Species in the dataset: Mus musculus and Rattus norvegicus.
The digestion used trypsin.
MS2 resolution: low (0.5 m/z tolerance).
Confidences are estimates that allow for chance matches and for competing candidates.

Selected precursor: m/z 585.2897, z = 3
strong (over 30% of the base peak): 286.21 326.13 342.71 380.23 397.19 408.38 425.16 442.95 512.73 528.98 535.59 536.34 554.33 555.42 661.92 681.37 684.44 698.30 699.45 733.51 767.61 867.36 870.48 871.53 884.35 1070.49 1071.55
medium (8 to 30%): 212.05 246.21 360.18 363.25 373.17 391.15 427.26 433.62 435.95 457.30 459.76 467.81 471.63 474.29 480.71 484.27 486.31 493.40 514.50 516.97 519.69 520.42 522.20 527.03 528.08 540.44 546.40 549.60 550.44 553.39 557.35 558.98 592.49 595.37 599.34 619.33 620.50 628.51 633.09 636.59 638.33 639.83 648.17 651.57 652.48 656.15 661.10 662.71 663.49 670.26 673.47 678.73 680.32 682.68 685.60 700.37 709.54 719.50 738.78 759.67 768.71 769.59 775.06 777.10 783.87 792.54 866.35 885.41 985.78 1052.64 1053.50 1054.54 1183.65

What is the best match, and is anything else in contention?
NSSYFVE(cam)WIPNNVK, probability 90%

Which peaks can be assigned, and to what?
246.21 -> y_2 | 286.21 -> y_5++ | 342.71 -> y_6++ | 360.18 -> y_3 | 435.95 -> y_7++ | 442.95 -> b_7++ | 474.29 -> y_4 | 528.98 -> y_8++ | 535.59 -> b_8++ | 592.49 -> b_9++ | 599.34 -> b_5 | 680.32 -> b_6-H2O | 684.44 -> y_6 | 685.60 -> y_6 M+1 | 698.30 -> b_6 | 733.51 -> y_11++ | 777.10 -> y_12++ | 866.35 -> b_7-H2O | 870.48 -> y_7 | 871.53 -> y_7 M+1 | 884.35 -> b_7 | 885.41 -> b_7 M+1 | 1070.49 -> b_8 | 1071.55 -> b_8 M+1

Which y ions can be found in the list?
y2, y3, y4, y5, y6, y7, y8, y11 and y12.

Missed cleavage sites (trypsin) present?
Zero missed sites.